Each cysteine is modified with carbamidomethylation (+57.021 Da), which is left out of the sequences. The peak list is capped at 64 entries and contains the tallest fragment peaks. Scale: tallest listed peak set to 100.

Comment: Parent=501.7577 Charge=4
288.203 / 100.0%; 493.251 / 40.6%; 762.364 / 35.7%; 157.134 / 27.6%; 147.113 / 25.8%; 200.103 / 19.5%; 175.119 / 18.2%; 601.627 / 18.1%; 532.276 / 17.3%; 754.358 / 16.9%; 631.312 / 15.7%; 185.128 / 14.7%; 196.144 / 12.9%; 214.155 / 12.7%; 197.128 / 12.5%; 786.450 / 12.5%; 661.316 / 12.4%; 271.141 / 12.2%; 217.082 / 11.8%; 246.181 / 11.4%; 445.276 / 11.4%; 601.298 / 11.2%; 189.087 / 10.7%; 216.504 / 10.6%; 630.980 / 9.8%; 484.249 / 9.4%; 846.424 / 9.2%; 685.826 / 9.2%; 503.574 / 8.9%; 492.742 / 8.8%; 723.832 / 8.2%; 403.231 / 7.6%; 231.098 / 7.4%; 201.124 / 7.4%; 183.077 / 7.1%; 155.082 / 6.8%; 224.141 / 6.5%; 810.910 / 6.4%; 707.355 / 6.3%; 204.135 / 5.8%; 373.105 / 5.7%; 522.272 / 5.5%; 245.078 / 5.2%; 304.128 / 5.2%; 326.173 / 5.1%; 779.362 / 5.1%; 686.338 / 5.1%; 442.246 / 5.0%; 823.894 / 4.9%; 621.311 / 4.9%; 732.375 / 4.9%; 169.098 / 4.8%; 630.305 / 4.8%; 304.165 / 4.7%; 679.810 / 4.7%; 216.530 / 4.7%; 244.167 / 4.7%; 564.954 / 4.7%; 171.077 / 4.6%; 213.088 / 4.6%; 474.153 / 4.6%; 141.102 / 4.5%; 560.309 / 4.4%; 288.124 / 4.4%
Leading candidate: LAQALHEMREQHDAQVK - confident, 99%
Mods: none
Formula: C84H138N28O27S
Intensity explained: 24%
Bonds covered: 11 of 16
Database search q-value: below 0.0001
Order taken from the database: M8-H12, A14-Q15
Peak labels:
- y1, 147.113
- y2, 246.181
- y4, 445.276
- y5, 560.309
- y10^2, 621.311
- y11^2, 685.826
- y12^2, 754.358
- y13^2, 810.910
- y14^2, 846.424
- y16^3, 630.980
- b2, 185.128
- a2, 157.134
- internal-AQA, 271.141
- y16^3 iso1, 631.312

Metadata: organism=Bos taurus. Sample conditions: material: anterior pituitary; treatment: high plane of nutrition; time: 21 weeks of age. Proteins were subjected to digestion with trypsin. Mass spectrometer Q Exactive HF, fragmentation HCD.